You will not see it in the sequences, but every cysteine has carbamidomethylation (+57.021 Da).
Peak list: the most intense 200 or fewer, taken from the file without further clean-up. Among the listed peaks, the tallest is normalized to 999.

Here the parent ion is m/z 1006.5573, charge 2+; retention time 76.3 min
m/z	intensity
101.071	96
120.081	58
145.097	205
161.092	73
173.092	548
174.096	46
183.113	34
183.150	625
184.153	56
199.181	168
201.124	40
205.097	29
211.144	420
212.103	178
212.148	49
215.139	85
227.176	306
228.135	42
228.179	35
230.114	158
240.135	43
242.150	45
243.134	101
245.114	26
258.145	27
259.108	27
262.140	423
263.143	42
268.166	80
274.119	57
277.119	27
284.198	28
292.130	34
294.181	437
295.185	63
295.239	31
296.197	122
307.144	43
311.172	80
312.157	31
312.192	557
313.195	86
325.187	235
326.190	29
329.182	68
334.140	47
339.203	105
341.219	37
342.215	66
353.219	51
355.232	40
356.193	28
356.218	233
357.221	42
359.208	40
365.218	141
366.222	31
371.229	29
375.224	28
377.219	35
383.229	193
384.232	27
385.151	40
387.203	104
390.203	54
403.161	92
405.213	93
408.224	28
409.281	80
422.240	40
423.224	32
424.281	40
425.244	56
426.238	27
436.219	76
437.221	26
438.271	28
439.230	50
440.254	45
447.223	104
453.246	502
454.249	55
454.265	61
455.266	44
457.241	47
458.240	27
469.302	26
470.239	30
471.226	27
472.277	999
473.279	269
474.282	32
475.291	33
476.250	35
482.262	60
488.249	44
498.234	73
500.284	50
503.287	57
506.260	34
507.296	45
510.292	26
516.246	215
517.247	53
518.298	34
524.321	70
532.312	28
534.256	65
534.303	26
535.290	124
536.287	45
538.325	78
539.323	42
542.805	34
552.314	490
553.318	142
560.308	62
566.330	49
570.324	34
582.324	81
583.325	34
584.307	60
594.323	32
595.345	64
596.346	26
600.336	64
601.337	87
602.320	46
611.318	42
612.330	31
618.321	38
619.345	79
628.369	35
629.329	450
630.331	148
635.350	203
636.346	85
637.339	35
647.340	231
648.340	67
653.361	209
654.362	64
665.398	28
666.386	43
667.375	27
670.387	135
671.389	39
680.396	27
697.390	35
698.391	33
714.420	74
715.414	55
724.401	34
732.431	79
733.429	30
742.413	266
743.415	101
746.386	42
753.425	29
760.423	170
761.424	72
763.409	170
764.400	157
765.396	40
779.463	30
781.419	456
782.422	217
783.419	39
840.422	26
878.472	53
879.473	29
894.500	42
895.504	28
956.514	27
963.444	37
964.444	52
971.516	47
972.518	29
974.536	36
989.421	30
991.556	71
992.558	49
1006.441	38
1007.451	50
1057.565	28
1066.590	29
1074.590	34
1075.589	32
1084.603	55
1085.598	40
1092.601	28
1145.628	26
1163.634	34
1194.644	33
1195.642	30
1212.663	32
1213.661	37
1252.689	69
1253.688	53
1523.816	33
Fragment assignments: 101.071 -> Q immonium, 120.081 -> F immonium, 161.092 -> y2, 199.181 -> a2, 227.176 -> b2, 228.179 -> b2 iso1, 240.135 -> int GSI-H2O, 258.145 -> int GSI, 262.140 -> y3, 263.143 -> y3 iso1, 274.119 -> int FGS-H2O, 292.130 -> int FGS, 294.181 -> int PIT-H2O, 295.185 -> int PIT-H2O iso1, 311.172 -> int QVT-H2O, 312.192 -> int PIT, 313.195 -> int PIT iso1, 325.187 -> int IPN, 326.190 -> int IPN iso1, 329.182 -> int QVT, 334.140 -> int EFG, 339.203 -> int QPI, 341.219 -> int LQV, 356.193 -> int NLQ, 356.218 -> b3, 357.221 -> b3 iso1, 375.224 -> y4, 383.229 -> int PITA, 384.232 -> int PITA iso1, 390.203 -> int LEF, 405.213 -> int FGSI, 426.238 -> int VTQP, 438.271 -> int IPNL, 447.223 -> int LEFG, 453.246 -> int PNLQ, 454.249 -> int PNLQ iso1, 454.265 -> y5-H2O, 457.241 -> int QVTQ, 458.240 -> int QVTQ iso1, 472.277 -> y5, 473.279 -> y5 iso1, 474.282 -> y5 iso2, 475.291 -> a4, 503.287 -> b4, 532.312 -> a5, 552.314 -> int PNLQV, 553.318 -> int PNLQV iso1, 560.308 -> b5, 582.324 -> y6-H2O, 583.325 -> y6-H2O iso1, 600.336 -> y6, 619.345 -> a6, 629.329 -> b6-H2O, 630.331 -> b6-H2O iso1, 647.340 -> b6, 648.340 -> b6 iso1, 653.361 -> int PNLQVT, 654.362 -> int PNLQVT iso1, 732.431 -> a7, 733.429 -> a7 iso1, 742.413 -> b7-H2O, 743.415 -> b7-H2O iso1, 760.423 -> b7, 761.424 -> b7 iso1, 971.516 -> b9, 972.518 -> b9 iso1, 1066.590 -> b10-H2O, 1084.603 -> b10, 1085.598 -> b10 iso1, 1194.644 -> b11-H2O, 1195.642 -> b11-H2O iso1, 1212.663 -> b11, 1213.661 -> b11 iso1, 1252.689 -> y12, 1253.688 -> y12 iso1, 1523.816 -> b14-NH3
Proposed sequence: ILEFGSIPNLQVTQPITAA
How sure: almost certain
PTMs: none; Chemical formula: C92H150N22O28; Monoisotopic mass: 2011.0990 Da; Explained intensity: 52%; Backbone bonds with an ion: 14 of 18; Precursor neutral mass: 2011.100 Da

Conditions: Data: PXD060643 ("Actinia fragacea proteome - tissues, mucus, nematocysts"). Organism: Actinia fragacea. The sample: extract: SDT buffer protein extract, trypsin digest. Enzymatic digestion was performed using trypsin. The measurements used Q Exactive HF as the mass spectrometer and HCD for fragmentation.